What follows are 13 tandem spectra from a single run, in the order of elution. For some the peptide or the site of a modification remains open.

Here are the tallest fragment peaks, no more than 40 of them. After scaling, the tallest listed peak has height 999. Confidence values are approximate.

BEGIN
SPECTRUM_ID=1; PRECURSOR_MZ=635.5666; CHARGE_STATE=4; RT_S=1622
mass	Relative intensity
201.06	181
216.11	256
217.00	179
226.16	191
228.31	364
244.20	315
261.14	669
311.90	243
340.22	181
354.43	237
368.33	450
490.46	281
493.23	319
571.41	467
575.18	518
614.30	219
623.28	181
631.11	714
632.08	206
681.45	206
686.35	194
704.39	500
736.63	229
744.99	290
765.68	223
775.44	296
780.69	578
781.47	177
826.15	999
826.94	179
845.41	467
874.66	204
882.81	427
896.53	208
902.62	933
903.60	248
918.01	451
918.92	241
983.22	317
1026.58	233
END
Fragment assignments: 261.14 y2 +NK, 575.18 y5 +SQV, 704.39 y6 +E, 775.44 y7 +A, 744.99 y13++, 780.69 y14++ +A, 902.62 y16++ +DE, 228.31 b2 +KV, 493.23 b4 +QH, 311.90 b5++ +E, 368.33 b6++ +L, 490.46 b8++ +DE, 826.15 b14++, 882.81 b15++ +I, 918.01 b16++ +A, 686.35 y6-H2O, 631.11 precursor-H2O++++
Top hit: KVQHELDEAEERADIAESQVNK selected as M+1 - 0.75; or KVQ(+0.98)HELDEAEERADIAESQVNK - 0.10
Deamidation and a 13C precursor both add about 1 Da.

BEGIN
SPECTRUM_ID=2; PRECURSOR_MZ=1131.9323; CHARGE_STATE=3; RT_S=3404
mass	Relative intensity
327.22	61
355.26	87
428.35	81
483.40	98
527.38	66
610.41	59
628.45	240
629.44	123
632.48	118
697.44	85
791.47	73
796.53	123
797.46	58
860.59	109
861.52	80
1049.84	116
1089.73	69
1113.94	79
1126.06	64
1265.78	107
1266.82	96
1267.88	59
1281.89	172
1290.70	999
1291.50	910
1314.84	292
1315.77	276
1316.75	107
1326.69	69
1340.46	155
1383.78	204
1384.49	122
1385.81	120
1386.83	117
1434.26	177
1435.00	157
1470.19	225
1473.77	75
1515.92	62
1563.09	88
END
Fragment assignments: 1089.73 y9, 1515.92 y13, 1049.84 y18++, 1113.94 y19++ +K, 1290.70 y23++, 1340.46 y24++ +V, 1383.78 y25++ +S, 1434.26 y26++ +T, 1470.19 y27++ +A, 1563.09 y29++ +GE, 327.22 b4, 527.38 b6 +EA, 628.45 b7 +T, 1281.89 y23-H2O++, 610.41 b7-H2O, 796.53 b9-H2O, 1314.84 b26-H2O++, 428.35 a5, 697.44 b8-H2O or b15++, 1126.06 precursor-H2O+++, 629.44 b7 13C, 797.46 b9-H2O 13C
Top hit: VGLGEATSVPGTVKPEDKLEAPELDLDSELR(+0.98)K - 0.30

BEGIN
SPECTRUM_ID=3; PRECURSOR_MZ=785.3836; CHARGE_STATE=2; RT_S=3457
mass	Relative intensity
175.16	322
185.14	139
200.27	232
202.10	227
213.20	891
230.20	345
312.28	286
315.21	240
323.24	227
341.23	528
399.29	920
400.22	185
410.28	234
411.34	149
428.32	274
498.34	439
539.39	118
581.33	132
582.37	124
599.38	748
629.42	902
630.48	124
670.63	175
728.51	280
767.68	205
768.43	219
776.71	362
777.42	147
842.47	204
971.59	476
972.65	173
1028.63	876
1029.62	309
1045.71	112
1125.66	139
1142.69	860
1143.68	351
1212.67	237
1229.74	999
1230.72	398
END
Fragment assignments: 175.16 y1 +R, 312.28 y2 +H, 399.29 y3 +S, 498.34 y4 +V, 629.42 y5 +M, 728.51 y6 +V, 971.59 y8 +WG, 1028.63 y9 +G, 1142.69 y10 +N, 1229.74 y11 +S, 213.20 b2 +(+27.99)-LA, 341.23 b3 +Q, 428.32 b4 +S, 599.38 b6 +NG, 842.47 b8 +WG, 1125.66 y10-NH3, 1212.67 y11-NH3, 670.63 y12-H2O++, 323.24 b3-H2O, 410.28 b4-H2O, 581.33 b6-H2O, 185.14 a2, 768.43 b7-NH3 or y7-NH3, 776.71 precursor-H2O++, 400.22 y3 13C, 630.48 y5 13C, 972.65 y8 13C, 1029.62 y9 13C, 1143.68 y10 13C, 1230.72 y11 13C
Top hit: (+27.99)-LAQSNGWGVMVSHR - 0.85
Molecular formula: C67H104N22O20S
Error: +0.5 ppm
Intensity explained: 87%
Bond coverage: 11 of 13
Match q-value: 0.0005
Protein: Beta-enolase (ENO3, P13929)

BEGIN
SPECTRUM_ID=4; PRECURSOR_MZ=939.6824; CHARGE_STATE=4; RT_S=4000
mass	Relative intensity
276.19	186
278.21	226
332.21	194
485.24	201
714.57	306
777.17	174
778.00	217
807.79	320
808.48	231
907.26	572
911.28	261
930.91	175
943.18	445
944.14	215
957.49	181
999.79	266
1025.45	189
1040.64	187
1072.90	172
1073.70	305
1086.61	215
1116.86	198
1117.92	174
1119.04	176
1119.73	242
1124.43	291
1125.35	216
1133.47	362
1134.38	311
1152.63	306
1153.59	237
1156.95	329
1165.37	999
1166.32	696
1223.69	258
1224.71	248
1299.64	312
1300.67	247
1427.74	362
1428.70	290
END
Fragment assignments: 278.21 y2 +MK, 957.49 y8, 1086.61 y9 +E, 1223.69 y10 +H, 943.18 y17++, 999.79 y18++ +I, 1072.90 y19++ +F, 1116.86 y20++ +S, 1165.37 y21++ +P, 1152.63 b7, 1299.64 b8 +F, 1427.74 b9 +Q, 714.57 b9++, 276.19 a2, 1153.59 b7 13C, 1224.71 y10 13C, 1300.67 b8 13C, 1428.70 b9 13C
Top hit: FRC(+305.07)PETLFQPSFIGM(+15.99)ESAGIHETTYNSIMK - 0.35

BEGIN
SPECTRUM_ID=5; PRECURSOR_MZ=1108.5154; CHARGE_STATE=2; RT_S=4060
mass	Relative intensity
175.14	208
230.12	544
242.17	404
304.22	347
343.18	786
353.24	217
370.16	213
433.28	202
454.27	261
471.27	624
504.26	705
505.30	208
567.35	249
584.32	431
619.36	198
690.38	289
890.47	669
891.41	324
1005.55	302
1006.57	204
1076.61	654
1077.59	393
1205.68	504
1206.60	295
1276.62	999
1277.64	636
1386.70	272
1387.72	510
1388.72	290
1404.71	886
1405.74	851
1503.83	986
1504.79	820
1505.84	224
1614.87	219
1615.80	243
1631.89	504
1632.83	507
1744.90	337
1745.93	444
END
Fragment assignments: 175.14 y1 +R, 304.22 y2 +E, 433.28 y3 +E, 504.26 y4 +A, 619.36 y5 +D, 690.38 y6 +A, 890.47 y8 +SL, 1005.55 y9 +D, 1076.61 y10 +A, 1205.68 y11 +E, 1276.62 y12 +A, 1404.71 y13 +Q, 1503.83 y14 +V, 1632.83 y15 +Q(+0.98), 1745.93 y16 +L, 230.12 b2 +ND, 343.18 b3 +L, 471.27 b4 +Q, 584.32 b5 +L, 1386.70 y13-H2O, 1614.87 y15-H2O, 1615.80 y15-NH3, 454.27 b4-NH3, 567.35 b5-NH3, 505.30 y4 13C, 891.41 y8 13C, 1006.57 y9 13C, 1077.59 y10 13C, 1206.60 y11 13C, 1277.64 y12 13C, 1405.74 y13 13C, 1504.79 y14 13C
Top hit: NDLQLQ(+0.98)VQAEADSLADAEER - 0.40; or NDLQLQVQ(+0.98)AEADSLADAEER - 0.35; or NDLQLQVQAEADSLADAEER selected as M+1 - 0.15
Protein: Myosin-1 (MYH1, P12882)

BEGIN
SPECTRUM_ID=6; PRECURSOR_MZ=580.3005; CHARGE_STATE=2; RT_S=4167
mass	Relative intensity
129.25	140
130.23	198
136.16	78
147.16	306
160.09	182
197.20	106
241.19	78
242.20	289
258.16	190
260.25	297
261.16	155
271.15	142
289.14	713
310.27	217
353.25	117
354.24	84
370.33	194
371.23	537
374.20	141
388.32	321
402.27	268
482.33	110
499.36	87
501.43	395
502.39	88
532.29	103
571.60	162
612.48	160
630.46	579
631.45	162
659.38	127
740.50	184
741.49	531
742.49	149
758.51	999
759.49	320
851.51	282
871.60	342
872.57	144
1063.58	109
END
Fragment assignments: 147.16 y1 +K, 260.25 y2 +L, 388.32 y3 +Q, 501.43 y4 +I, 630.46 y5 +E, 758.51 y6 +Q, 871.60 y7 +L, 160.09 b1 +(+27.99)-M, 289.14 b2 +E, 402.27 b3 +L, 659.38 b5 +QE, 129.25 y1-H2O, 130.23 y1-NH3, 242.20 y2-H2O, 370.33 y3-H2O, 612.48 y5-H2O, 740.50 y6-H2O, 741.49 y6-NH3, 271.15 b2-H2O, 374.20 a3, 571.60 precursor-H2O++, 502.39 y4 13C, 631.45 y5 13C, 742.49 y6-NH3 13C, 759.49 y6 13C, 872.57 y7 13C
Top hit: (+27.99)-MELQEIQLK - 0.45; or (+27.99)-MEIQEIQLK - 0.45
Leucine and isoleucine cannot be told apart here.

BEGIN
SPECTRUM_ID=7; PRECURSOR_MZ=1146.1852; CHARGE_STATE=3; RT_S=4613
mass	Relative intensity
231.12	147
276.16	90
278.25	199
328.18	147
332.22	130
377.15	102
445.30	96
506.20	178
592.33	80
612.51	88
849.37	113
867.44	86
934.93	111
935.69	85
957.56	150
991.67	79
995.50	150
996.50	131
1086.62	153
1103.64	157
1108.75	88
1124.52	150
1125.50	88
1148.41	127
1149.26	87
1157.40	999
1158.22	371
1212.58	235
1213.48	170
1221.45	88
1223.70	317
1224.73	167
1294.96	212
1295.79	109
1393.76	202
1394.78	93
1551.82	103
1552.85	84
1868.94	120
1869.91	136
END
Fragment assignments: 278.25 y2 +MK, 592.33 y5 +NSI, 957.56 y8 +TTY, 1086.62 y9 +E, 1223.70 y10 +H, 612.51 y10++, 1393.76 y12 +GI, 1551.82 y14 +SA, 1868.94 y17 +GME, 991.67 y18++ +I, 1108.75 y20++ +SF, 1157.40 y21++ +P, 1294.96 y23++ +FQ, 506.20 b2 +C(+305.07)P, 849.37 b5 +ETL, 1124.52 b7 +FQ, 1221.45 y22++ or b8, 1125.50 b7 13C, 1224.73 y10 13C, 1394.78 y12 13C, 1552.85 y14 13C, 1869.91 y17 13C
Top hit: C(+305.07)PETLFQPSFIGMESAGIHETTYNSIMK - 0.85
Molecular formula: C148H226N36O50S4
Error: +6.0 ppm
Intensity explained: 61%
Bond coverage: 13 of 27
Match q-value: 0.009

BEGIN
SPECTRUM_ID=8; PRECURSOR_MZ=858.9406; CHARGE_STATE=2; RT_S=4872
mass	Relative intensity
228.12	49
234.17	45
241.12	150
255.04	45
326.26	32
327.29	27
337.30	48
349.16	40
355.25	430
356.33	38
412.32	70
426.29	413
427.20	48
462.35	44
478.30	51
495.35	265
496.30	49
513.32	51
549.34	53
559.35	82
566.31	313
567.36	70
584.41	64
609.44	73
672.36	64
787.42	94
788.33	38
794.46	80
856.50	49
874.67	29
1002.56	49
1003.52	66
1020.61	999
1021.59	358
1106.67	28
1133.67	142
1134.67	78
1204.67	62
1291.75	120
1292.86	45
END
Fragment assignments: 234.17 y2 +SK, 349.16 y3 +D, 462.35 y4 +I, 609.44 y5 +F, 1020.61 y9, 1133.67 y10 +I, 1204.67 y11 +A, 1291.75 y12 +S, 241.12 b2 +(+27.99)-VL, 355.25 b3 +N, 426.29 b4 +A, 513.32 b5 +S, 584.41 b6 +A, 1002.56 y9-H2O, 1003.52 y9-NH3, 337.30 b3-H2O, 495.35 b5-H2O, 566.31 b6-H2O, 794.46 y7 or b8, 356.33 b3 13C, 427.20 b4 13C, 1021.59 y9 13C, 1134.67 y10 13C, 1292.86 y12 13C
Top hit: (+27.99)-VLNASAIPEGQFIDSK - 0.90
Molecular formula: C76H121N19O26
Error: -3.7 ppm
Intensity explained: 83%
Bond coverage: 10 of 15
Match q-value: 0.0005

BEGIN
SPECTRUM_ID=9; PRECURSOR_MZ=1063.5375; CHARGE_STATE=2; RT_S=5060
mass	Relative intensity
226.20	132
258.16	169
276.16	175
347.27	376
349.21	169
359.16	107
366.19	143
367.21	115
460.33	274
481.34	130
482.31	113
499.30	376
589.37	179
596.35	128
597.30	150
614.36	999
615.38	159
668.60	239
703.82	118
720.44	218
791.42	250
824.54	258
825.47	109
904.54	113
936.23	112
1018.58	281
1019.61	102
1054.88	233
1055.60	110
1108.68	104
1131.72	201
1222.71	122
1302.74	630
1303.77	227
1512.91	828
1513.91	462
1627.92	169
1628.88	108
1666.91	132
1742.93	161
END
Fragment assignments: 276.16 y2 +EK, 347.27 y3 +A, 460.33 y4 +I, 589.37 y5 +E, 720.44 y6 +M, 791.42 y7 +A, 904.54 y8 +L, 1018.58 y9 +N, 1131.72 y10 +I, 1302.74 y12 +GN, 1512.91 y14 +PI, 1627.92 y15 +D, 1742.93 y16 +D, 936.23 y17++ +K, 499.30 b4, 614.36 b5 +D, 824.54 b7 +PI, 1108.68 b10 +GNI, 1222.71 b11 +N, 668.60 b12++ +L, 1666.91 b15 +AME, 258.16 y2-H2O, 366.19 b3-H2O, 481.34 b4-H2O, 596.35 b5-H2O, 597.30 b5-NH3, 1054.88 precursor-H2O++, 615.38 b5 13C, 825.47 b7 13C, 1019.61 y9 13C, 1303.77 y12 13C, 1513.91 y14 13C, 1628.88 y15 13C
Top hit: (+27.99)-LNKDDPIGNINLAMEIAEK - 0.90
Molecular formula: C91H152N24O32S
Error: -5.7 ppm
Intensity explained: 91%
Bond coverage: 14 of 18
Protein: Alpha-actinin-2 (ACTN2, P35609)

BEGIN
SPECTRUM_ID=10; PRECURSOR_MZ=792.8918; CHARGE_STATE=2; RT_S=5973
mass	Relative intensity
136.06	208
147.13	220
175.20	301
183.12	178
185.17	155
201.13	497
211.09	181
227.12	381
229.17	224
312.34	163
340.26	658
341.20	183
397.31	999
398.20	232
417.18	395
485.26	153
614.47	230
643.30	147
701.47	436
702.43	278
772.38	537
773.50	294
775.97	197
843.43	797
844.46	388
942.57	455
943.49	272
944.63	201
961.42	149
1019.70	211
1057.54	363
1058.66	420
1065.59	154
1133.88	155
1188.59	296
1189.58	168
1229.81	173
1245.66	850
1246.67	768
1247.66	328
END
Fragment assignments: 175.20 y1 +R, 485.26 y3 +FY, 701.47 y5 +SE, 772.38 y6 +A, 843.43 y7 +A, 942.57 y8 +V, 1057.54 y9 +D, 1188.59 y10 +M, 1245.66 y11 +G, 227.12 b2 +(+27.99)-VV, 340.26 b3 +I, 397.31 b4 +G, 643.30 b6 +MD, 312.34 a3, 614.47 y4 or y11-H2O++, 136.06 imm. Y, 398.20 b4 13C, 773.50 y6 13C, 844.46 y7 13C, 943.49 y8 13C, 1189.58 y10 13C, 1246.67 y11 13C
Top hit: (+27.99)-VVIGMDVAASEFYR - 0.90
Molecular formula: C71H109N17O22S
Error: +2.3 ppm
Intensity explained: 68%
Bond coverage: 10 of 13
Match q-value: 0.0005
Protein: Beta-enolase (ENO3, P13929)

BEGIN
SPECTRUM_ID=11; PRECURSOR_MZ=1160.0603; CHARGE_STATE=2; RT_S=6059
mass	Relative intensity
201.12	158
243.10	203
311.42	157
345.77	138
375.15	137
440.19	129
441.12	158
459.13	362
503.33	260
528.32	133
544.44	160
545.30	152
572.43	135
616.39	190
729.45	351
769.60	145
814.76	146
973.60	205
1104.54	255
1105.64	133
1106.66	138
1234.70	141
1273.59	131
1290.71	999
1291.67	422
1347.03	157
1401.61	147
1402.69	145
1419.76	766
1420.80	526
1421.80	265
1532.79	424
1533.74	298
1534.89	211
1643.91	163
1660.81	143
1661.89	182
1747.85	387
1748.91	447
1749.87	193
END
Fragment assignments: 375.15 y3 +EAR, 503.33 y4 +Q, 616.39 y5 +I, 729.45 y6 +I, 973.60 y8 +ED, 1104.54 y9 +M, 1290.71 y11 +GE, 1419.76 y12 +Q(+0.98), 1532.79 y13 +I, 1660.81 y14 +Q, 1747.85 y15 +S, 243.10 b2 +LE, 459.13 b4 +TD, 572.43 b5 +I, 1273.59 y11-NH3, 1401.61 y12-H2O, 1643.91 y14-NH3, 441.12 b4-H2O, 769.60 b7-H2O, 544.44 a5, 1105.64 y9 13C, 1291.67 y11 13C, 1402.69 y12-H2O 13C, 1420.80 y12 13C, 1533.74 y13 13C, 1661.89 y14 13C, 1748.91 y15 13C
Top hit: LETDISQIQ(+0.98)GEMEDIIQEAR - 0.80

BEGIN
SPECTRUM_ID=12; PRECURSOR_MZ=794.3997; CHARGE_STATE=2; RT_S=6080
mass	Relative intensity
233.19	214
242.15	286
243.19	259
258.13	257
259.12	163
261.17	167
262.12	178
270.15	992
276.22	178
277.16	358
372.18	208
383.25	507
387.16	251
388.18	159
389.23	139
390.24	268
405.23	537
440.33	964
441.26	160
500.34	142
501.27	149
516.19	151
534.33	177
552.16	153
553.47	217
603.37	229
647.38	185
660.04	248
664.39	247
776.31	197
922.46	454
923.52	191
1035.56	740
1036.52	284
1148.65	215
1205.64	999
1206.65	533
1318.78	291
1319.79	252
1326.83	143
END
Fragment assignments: 262.12 y2 +DK, 664.39 y5 +MRD, 922.46 y7 +EE, 1035.56 y8 +L, 1148.65 y9 +L, 1205.64 y10 +G, 603.37 y10++, 1318.78 y11 +L, 660.04 y11++, 270.15 b3 +(+27.99)-AGL, 383.25 b4 +L, 440.33 b5 +G, 553.47 b6 +L, 1326.83 b12, 647.38 y5-NH3, 776.31 y6-NH3, 242.15 a3, 441.26 b5 13C, 923.52 y7 13C, 1036.52 y8 13C, 1206.65 y10 13C, 1319.79 y11 13C
Top hit: (+27.99)-AGLLGLLEEMRDDK - 0.90
Molecular formula: C67H114N18O24S
Error: -7.9 ppm
Intensity explained: 68%
Bond coverage: 7 of 13
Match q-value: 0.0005
Protein: Myosin-2 (MYH2, Q9UKX2)

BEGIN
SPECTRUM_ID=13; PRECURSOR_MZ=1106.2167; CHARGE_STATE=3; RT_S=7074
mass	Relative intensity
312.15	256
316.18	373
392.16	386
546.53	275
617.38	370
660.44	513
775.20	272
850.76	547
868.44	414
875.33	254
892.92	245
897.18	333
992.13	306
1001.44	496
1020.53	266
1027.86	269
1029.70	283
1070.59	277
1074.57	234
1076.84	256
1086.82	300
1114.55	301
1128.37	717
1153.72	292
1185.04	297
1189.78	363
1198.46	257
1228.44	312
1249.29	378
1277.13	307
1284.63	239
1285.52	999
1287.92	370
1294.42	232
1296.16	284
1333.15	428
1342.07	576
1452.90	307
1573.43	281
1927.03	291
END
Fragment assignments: 660.44 y5, 1074.57 y9, 1189.78 y10 +D, 1927.03 y16, 1020.53 y17++ +L, 1128.37 y19++ +DT, 1185.04 y20++ +L, 1285.52 y22++ +AE, 1342.07 y23++ +I, 875.33 b16++, 617.38 b6-H2O
Top hit: TAFDEAIAELDTLN(+0.98)EDSYKDSTLIMQLLR - 0.55; or TAFDEAIAELDTLNEDSYKDSTLIMQLLR selected as M+1 - 0.30
Deamidation and a 13C precursor both add about 1 Da.
Protein: 14-3-3 protein theta (YWHAQ, P27348)

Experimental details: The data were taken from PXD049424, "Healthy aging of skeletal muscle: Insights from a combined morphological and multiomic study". The specimen is from Homo sapiens. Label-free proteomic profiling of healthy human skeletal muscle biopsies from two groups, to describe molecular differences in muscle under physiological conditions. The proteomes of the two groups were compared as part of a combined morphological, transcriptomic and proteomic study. Recorded for this sample: material: skeletal muscle biopsy; clinical group: healthy (no neuromuscular disorder); extract: whole tissue protein lysate, tryptic digest. Cleavage enzyme: trypsin. Note that the data were acquired on Orbitrap Fusion Lumos with HCD fragmentation. Fragment m/z values are accurate only to about 0.5.